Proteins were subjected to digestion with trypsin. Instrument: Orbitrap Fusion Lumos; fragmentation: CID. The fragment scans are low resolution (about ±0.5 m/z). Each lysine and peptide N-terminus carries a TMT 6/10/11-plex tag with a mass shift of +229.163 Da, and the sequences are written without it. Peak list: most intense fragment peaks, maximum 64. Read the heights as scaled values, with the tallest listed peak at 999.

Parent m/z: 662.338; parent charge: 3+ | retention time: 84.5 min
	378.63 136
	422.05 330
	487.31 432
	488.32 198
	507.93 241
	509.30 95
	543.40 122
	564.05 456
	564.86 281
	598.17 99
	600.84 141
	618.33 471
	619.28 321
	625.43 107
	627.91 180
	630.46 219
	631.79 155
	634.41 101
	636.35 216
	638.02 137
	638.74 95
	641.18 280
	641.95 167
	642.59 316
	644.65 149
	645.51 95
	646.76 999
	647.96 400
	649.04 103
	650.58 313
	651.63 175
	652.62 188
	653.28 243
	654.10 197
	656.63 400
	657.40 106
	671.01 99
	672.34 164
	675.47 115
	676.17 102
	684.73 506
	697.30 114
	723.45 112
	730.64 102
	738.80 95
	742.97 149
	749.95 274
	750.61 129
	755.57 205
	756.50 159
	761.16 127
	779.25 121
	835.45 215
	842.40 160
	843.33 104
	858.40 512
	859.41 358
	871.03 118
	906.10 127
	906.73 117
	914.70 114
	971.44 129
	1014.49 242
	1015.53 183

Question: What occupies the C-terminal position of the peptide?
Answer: Arginine [R].

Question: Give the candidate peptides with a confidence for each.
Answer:
  AEIEGEIGDSHMGLAAR	secure

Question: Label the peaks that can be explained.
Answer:
487.31 y5
618.33 y6
842.40 y8
422.05 y8^2
1014.49 y10
507.93 y10^2
564.05 y11^2
543.40 b3
672.34 b4
858.40 b6
971.44 b7
684.73 b11^2
749.95 b12^2
906.10 b16^2
656.63 precursor-H2O^3
843.33 y8 13C
859.41 b6 13C
1015.53 y10 13C

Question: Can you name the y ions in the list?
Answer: y5, y6, y8, y10 and y11.

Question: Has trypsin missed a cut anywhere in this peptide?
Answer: No, none.

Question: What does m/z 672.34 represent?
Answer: m/z 672.34 is labelled b4, which refers to the first 4 residues (AEIE), charge 1+.

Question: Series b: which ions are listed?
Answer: b3, b4, b6, b7, b11, b12 and b16.